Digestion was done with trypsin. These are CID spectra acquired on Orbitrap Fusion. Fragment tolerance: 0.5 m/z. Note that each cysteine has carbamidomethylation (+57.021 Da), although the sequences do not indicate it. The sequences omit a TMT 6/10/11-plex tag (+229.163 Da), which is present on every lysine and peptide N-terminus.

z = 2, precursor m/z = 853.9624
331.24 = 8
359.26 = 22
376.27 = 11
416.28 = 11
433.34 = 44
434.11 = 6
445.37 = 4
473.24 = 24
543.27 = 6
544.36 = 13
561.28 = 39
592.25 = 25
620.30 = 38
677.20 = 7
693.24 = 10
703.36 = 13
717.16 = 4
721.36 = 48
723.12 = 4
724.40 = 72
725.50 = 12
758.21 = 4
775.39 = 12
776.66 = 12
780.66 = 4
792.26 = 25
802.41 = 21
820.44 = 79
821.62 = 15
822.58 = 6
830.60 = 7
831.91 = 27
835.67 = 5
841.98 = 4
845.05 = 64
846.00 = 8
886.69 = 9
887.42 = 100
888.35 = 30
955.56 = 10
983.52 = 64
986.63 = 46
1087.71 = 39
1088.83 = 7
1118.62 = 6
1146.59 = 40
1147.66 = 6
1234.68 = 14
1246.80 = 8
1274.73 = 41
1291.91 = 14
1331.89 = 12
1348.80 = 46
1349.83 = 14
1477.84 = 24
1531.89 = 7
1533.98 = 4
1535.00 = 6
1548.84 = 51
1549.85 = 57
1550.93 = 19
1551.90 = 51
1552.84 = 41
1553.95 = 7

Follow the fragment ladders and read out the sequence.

In neutral form, the 2+ precursor at m/z 853.9624 has a mass of 1705.910 Da.

Reading the y ions from the C-terminus, with water plus a proton (19.018) as the start:
y1 376.27: +357.25 = K(+229.16)
y2 433.34: +57.07 = G
y3 561.28: +127.94 = Q
y4 724.40: +163.12 = Y
y5 887.42: +163.02 = Y
y6 986.63: +99.21 = V
y7 1087.71: +101.08 = T
y8 1234.68: +146.97 = F
y 1348.80: +114.12 = perhaps N, or G + G
Subtract the last y ion from the whole peptide (MH+): 358.12 = E with the terminal +229.16

We read the b series from the N-terminus, starting from a proton (1.007):
b1 359.26: +358.25 = E with the terminal +229.16
b2 416.28: +57.02 = G
b3 473.24: +56.96 = G
b4 620.30: +147.06 = F
b5 721.36: +101.06 = T
b6 820.44: +99.08 = V
b7 983.52: +163.08 = Y
b8 1146.59: +163.07 = Y
b9 1274.73: +128.14 = Q
From the last b ion up to MH+ less water: 414.18 = a gap consistent with G + K(+229.16)

We match the spectrum to EGGFTVYYQGK, calculated mass 1705.908 Da.

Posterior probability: 0.99
Ions assigned:
m/z 887.42: y(5)
m/z 820.44: b(6)
m/z 724.40: y(4)
m/z 845.05: prec-H2O^2
m/z 983.52: b(7)
m/z 721.36: b(5)
m/z 1348.80: y(10)
m/z 986.63: y(6)
m/z 433.34: y(2)
m/z 1274.73: b(9)
m/z 1146.59: b(8)
m/z 561.28: y(3)
m/z 1087.71: y(7)
m/z 620.30: b(4)
m/z 888.35: y(5) M+1
m/z 592.25: a(4)
m/z 473.24: b(3)
m/z 359.26: b(1)
m/z 802.41: b(6)-H2O
m/z 821.62: b(6) M+1
m/z 1349.83: y(10) M+1
m/z 1234.68: y(8)
m/z 544.36: y(3)-NH3 or y(7)^2
m/z 703.36: b(5)-H2O
m/z 725.50: y(4) M+1
m/z 376.27: y(1)
m/z 416.28: b(2)
m/z 955.56: a(7)
m/z 331.24: a(1)
m/z 1088.83: y(7) M+1
m/z 1147.66: b(8) M+1
m/z 543.27: y(3)-H2O
m/z 1118.62: a(8)
m/z 445.37: a(3)